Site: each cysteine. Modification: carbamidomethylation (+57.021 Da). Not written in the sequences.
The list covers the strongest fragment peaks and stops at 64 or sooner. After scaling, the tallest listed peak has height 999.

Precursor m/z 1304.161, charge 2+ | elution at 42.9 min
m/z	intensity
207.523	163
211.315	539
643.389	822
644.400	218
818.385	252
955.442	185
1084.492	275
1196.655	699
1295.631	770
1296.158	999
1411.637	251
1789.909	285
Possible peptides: {"VNAGPNHQHEAQQPEVLDVAALNR": "weak"}
Measured neutral mass: 2606.307 Da
Fragment annotation: 643.389 -> y6, 1295.631 -> precursor-NH3 2+, 1196.655 -> y11, 1789.909 -> y16, 1084.492 -> b10, 818.385 -> b8, 1411.637 -> b13, 955.442 -> b9

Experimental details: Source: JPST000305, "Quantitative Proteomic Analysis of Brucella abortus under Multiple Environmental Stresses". The specimen is from Brucella abortus. Sample details: strain: 104-M; material: cells. Peptides were generated by digestion with trypsin. For these measurements the instrument was Q Exactive.